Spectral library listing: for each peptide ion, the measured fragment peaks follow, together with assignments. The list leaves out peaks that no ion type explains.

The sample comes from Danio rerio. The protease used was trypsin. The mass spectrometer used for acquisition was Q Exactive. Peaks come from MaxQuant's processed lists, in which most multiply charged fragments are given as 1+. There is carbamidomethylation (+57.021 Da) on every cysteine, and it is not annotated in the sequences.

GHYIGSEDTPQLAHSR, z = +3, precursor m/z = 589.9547
```text
101.0712,11 imm Q
102.0553,8 imm E
110.0715,36 imm H
136.0755,43 imm Y
167.0927,12 a(2)
175.1188,11 y(1)
195.0882,51 b(2)
258.1447,9 IGS internal
262.1508,6 y(2)
358.1507,37 b(3)
399.2087,13 y(3)
470.2462,28 y(4)
583.3307,26 y(5)
615.2883,6 b(6)
711.3857,14 y(6)
808.4420,100 y(7)
859.3611,6 b(8)
960.4025,9 b(9)
```
Match confidence: 0.99

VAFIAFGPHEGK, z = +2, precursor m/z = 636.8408
```text
102.0554,4 imm E
110.0717,12 imm H
120.0809,100 imm F
129.1022,14 y(1)-H2O
130.0864,6 y(1)-NH3
143.1179,26 a(2)
147.1127,11 y(1)
157.1334,5 IA-CO internal
171.1128,38 b(2)
185.1283,11 IA internal
187.1076,6 y(2)-NH3
191.1179,7 AF-CO internal
204.1342,9 y(2)
219.1131,13 AF internal
233.1647,37 FI-CO internal
235.1178,5 PH internal
261.1596,14 FI internal
267.1091,3 HE internal
315.1657,4 y(3)-H2O
318.1812,46 b(3)
332.1962,12 AFI internal
333.1752,6 y(3)
389.2180,4 IAFG internal
403.2318,6 AFIA internal
421.1822,7 GPHE internal
431.2637,5 b(4)
470.2358,8 y(4)
478.2538,4 y(9)(2+)
551.7872,4 y(10)(2+)
567.2872,14 y(5)
624.3076,37 y(6)
771.3775,50 y(7)
824.4040,8 y(8)-H2O
842.4154,91 y(8)
955.4998,32 y(9)
1102.5630,8 y(10)
```
Match confidence: 0.99